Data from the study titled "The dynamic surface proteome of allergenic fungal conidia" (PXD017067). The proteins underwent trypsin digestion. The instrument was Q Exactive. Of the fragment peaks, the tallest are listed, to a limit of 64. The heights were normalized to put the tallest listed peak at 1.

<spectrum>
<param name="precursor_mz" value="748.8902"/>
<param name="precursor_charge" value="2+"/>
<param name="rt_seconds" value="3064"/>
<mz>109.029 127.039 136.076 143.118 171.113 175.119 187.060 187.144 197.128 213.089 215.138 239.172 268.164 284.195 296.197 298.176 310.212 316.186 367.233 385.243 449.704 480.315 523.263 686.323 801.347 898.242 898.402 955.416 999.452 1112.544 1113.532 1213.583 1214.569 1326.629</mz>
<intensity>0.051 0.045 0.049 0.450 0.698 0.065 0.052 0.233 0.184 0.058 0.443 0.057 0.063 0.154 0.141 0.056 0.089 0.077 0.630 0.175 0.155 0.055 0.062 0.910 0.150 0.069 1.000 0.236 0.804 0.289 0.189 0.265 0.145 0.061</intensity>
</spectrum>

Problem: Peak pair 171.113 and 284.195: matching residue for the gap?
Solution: It works out to 113.082, which fits leucine or isoleucine (L/I) (residue mass 113.084).

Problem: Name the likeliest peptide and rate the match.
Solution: AVLTITPDYGYGAR [0.99]

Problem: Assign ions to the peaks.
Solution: 898.402 y8, 686.323 y6, 999.452 y9, 171.113 b2, 367.233 b4-H2O, 143.118 a2, 215.138 internal-LT, 1112.544 y10, 1213.583 y11, 187.144 internal-LT-CO, 197.128 internal-LT-H2O, 385.243 b4, 449.704 y8 2+, 284.195 b3, 801.347 y7, 316.186 internal-TIT, 175.119 y1, 523.263 y5, 298.176 internal-TIT-H2O, 480.315 b5-H2O, 136.076 imm Y

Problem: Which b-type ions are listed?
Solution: b2, b3 and b4.